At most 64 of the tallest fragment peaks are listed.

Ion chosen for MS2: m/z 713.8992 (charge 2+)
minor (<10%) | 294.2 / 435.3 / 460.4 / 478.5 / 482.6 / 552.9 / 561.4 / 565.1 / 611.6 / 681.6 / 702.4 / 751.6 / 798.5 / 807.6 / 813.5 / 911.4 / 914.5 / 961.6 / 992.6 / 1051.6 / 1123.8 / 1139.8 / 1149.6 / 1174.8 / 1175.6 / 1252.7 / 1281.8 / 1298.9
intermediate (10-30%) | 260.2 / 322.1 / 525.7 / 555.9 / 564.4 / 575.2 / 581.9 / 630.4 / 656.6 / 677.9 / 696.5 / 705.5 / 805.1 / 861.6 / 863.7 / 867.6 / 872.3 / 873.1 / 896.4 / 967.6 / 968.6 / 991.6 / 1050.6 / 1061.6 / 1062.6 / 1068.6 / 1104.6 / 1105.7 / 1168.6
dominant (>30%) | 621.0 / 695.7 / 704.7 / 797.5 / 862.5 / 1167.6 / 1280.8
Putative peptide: GEIPREDVATVLK, low, 50% / GEIPREDVATVIK, low, 50%
Explained peaks, taking the likeliest candidate: 621.0 -> y11++, 704.7 -> precursor-H2O++, 1280.8 -> b12+, 1167.6 -> b11+, 797.5 -> b7+, 564.4 -> y10++, 1068.6 -> b10+, 630.4 -> y6+, 1050.6 -> b10-H2O+, 967.6 -> b9+, 1168.6 -> b11+ iso1, 896.4 -> b8+, 260.2 -> y2+, 968.6 -> b9+ iso1, 1149.6 -> b11-H2O+, 798.5 -> b7+ iso1, 1281.8 -> b12+ iso1, 1252.7 -> a12+, 460.4 -> y4+

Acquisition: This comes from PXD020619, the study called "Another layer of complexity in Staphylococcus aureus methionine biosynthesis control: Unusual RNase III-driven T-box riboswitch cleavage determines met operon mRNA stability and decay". Source organism: Staphylococcus aureus subsp. aureus str. Newman. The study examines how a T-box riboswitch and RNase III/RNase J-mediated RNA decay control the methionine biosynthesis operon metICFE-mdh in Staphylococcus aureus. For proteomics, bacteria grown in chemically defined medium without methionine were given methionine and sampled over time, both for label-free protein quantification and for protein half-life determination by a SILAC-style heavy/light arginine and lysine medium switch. Conditions of this sample: strain: Newman; material: cells; medium: chemically defined medium without methionine; treatment: methionine addition after methionine deprivation; dose: 10 mM methionine. Enzyme used for proteolysis: trypsin. Expect fragment mass errors of up to 0.5 m/z.